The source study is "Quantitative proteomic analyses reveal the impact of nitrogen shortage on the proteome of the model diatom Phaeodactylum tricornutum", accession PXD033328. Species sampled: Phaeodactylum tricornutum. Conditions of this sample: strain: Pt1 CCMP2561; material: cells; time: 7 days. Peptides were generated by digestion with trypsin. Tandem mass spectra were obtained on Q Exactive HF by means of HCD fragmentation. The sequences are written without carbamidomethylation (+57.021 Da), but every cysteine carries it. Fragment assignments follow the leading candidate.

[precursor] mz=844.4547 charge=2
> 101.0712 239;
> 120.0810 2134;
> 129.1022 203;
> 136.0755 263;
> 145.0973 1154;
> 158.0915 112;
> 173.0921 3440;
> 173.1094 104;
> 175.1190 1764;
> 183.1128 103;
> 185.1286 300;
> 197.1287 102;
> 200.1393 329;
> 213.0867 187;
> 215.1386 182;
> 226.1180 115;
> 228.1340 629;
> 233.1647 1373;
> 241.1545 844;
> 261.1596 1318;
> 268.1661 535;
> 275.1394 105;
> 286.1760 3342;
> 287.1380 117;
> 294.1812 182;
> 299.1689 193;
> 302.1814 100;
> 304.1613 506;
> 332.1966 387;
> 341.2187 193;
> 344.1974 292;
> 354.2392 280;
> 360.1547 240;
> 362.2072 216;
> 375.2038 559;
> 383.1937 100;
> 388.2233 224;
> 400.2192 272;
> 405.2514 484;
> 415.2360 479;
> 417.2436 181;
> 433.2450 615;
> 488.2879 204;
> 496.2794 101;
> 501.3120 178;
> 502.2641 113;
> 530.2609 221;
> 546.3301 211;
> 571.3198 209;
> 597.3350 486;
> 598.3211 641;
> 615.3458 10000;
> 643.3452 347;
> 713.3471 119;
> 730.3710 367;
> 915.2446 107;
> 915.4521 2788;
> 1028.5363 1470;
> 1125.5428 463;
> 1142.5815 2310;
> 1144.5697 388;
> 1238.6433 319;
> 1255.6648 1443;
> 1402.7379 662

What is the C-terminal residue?
Arginine (R).

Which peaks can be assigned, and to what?
175.1190 → y1 +R
304.1613 → y2 +E
417.2436 → y3 +I
615.3458 → y5 +PT
730.3710 → y6 +D
915.4521 → y8 +AN
1028.5363 → y9 +L
1142.5815 → y10 +N
1255.6648 → y11 +L
1402.7379 → y12 +F
173.0921 → b2 +TA
286.1760 → b3 +L
433.2450 → b4 +F
546.3301 → b5 +L
158.0915 → y1-NH3
287.1380 → y2-NH3
400.2192 → y3-NH3
597.3350 → y5-H2O
598.3211 → y5-NH3
713.3471 → y6-NH3
1125.5428 → y10-NH3
1238.6433 → y11-NH3
268.1661 → b3-H2O
415.2360 → b4-H2O
643.3452 → b6-NH3
145.0973 → a2
405.2514 → a4
185.1286 → int(AL)
197.1287 → int(TI-H2O)
200.1393 → int(LN-CO)
213.0867 → int(DP)
215.1386 → int(TI)
228.1340 → int(LN)
233.1647 → int(LF-CO)
261.1596 → int(LF)
299.1689 → int(NLA)
332.1966 → int(ALF)
341.2187 → int(LNL)
375.2038 → int(FLN)
488.2879 → int(LFLN)
120.0810 → imm F

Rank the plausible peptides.
TALFLNLANDPTIER - almost certain, 99%

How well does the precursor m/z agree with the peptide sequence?
The calculated m/z is 844.4543, so the error is +0.5 ppm.